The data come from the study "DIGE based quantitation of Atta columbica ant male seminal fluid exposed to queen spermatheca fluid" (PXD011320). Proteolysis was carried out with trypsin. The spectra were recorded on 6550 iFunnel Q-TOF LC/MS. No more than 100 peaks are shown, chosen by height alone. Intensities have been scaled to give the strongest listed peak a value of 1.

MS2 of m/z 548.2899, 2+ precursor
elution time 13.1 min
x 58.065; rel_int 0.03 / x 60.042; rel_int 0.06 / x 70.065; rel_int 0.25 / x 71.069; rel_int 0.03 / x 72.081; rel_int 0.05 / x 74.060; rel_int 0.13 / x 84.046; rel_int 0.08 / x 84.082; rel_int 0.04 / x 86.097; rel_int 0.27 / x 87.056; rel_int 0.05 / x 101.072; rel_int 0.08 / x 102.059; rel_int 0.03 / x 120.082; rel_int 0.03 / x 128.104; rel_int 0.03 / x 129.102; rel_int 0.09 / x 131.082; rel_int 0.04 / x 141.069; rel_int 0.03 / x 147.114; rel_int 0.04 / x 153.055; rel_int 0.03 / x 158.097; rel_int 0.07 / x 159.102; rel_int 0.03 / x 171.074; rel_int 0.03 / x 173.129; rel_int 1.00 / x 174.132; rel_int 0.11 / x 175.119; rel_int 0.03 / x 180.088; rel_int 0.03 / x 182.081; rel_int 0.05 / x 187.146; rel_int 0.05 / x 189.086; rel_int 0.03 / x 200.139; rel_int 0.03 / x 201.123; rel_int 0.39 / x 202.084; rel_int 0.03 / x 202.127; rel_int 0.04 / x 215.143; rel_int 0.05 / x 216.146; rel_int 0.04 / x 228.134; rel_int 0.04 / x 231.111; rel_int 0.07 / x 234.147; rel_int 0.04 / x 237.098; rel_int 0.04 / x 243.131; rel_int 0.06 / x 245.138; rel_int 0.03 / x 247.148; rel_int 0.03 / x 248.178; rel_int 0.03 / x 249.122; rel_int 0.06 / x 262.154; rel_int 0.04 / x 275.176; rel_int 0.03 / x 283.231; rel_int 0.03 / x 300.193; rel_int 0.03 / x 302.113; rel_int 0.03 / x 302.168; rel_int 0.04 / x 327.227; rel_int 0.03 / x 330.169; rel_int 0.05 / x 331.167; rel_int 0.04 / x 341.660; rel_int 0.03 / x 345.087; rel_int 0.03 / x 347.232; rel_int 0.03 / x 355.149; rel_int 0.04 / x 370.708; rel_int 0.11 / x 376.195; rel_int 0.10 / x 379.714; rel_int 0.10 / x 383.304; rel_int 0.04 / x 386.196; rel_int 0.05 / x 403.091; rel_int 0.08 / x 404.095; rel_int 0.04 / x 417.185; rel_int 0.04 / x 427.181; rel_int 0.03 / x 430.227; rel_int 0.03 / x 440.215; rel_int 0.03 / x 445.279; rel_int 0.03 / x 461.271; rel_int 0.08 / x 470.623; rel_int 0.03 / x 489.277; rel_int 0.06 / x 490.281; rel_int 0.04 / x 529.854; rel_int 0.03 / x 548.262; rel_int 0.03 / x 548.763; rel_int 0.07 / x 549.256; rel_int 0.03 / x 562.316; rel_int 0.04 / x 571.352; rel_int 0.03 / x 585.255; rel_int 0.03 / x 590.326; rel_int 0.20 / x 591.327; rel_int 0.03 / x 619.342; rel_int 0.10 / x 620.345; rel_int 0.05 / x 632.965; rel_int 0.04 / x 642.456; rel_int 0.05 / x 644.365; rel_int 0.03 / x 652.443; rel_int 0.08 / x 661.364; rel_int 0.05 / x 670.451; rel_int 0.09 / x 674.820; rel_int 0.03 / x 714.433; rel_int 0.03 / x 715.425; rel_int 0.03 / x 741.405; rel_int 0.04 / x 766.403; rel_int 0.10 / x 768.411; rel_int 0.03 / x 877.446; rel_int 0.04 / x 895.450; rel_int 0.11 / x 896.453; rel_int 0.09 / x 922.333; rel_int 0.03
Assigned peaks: 74.060 Imm-T | 84.046 Imm-E-H2O | 84.082 Imm-K-NH3 | 86.097 Imm-L/I | 87.056 Imm-N | 120.082 Imm-F | 129.102 y1-H2O | 147.114 y1 | 173.129 a2 | 174.132 a2 isotope | 201.123 b2 | 202.127 b2 isotope | 234.147 y2 | 302.168 a3 | 330.169 b3 | 347.232 y3 | 461.271 y4 | 562.316 y5 | 619.342 y6 | 620.345 y6 isotope | 766.403 y7 | 877.446 y8-H2O | 895.450 y8 | 896.453 y8 isotope
First choice: SIEFGTNISK
How sure: 0.99
Other candidates: none in contention
Precursor mass error: +4.1 ppm | Matched intensity: 46% | Cleavages seen: 8 of 9 | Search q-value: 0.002 | Observed mass: 1094.565 Da | Cleavage: one end was not made by the enzyme | Order not shown by the fragments: S1-I2